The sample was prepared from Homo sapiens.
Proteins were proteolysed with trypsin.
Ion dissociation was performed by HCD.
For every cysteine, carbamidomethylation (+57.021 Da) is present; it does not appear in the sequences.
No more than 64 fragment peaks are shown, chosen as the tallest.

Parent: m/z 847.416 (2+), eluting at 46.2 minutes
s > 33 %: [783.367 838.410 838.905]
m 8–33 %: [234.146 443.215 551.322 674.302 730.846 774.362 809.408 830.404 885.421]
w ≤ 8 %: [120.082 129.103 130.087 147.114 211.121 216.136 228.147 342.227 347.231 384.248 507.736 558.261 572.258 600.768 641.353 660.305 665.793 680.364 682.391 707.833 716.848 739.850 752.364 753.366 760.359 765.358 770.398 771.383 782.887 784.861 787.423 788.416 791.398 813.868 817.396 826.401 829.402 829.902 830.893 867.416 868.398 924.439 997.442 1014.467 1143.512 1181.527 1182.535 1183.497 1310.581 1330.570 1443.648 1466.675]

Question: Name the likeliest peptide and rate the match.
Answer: ARREAGEDEEGFLSK (confident)

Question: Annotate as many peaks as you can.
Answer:
y1	147.114
y2	234.146
y3	347.231
y5	551.322
y6	680.364
y7	809.408
y8	924.439
y11	1181.527
y12	1310.581
y13	1466.675
b2	228.147
b3	384.248
b6	641.353
b7	770.398
b8	885.421
b8++	443.215
b9	1014.467
b9++	507.736
b10	1143.512
b10++	572.258
b11++	600.768
b12++	674.302
b13++	730.846
b14++	774.362
y1-H2O	129.103
y1-NH3	130.087
y2-H2O	216.136
y7-H2O	791.398
b2-NH3	211.121
b7-NH3	753.366
b8-H2O	867.416
b8-NH3	868.398
b9-NH3	997.442
b11-NH3	1183.497
b12-NH3	1330.570
b12-NH3++	665.793
b13-NH3	1443.648
b14-H2O++	765.358
precursor-H2O++	838.410
precursor-NH3++	838.905
F immonium	120.082
y11 iso1	1182.535

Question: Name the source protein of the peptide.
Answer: DnaJ homolog subfamily A member 3, mitochondrial (DNAJA3, Q96EY1), residues 459 to 473.

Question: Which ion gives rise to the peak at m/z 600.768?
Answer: At m/z 600.768 the ion is b11++, which denotes the first 11 residues (ARREAGEDEEG), charge 2+.

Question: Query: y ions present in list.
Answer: y1, y2, y3, y5, y6, y7, y8, y11, y12 and y13.

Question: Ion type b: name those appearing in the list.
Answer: b2, b3, b6, b7, b8, b9, b10, b11, b12, b13 and b14.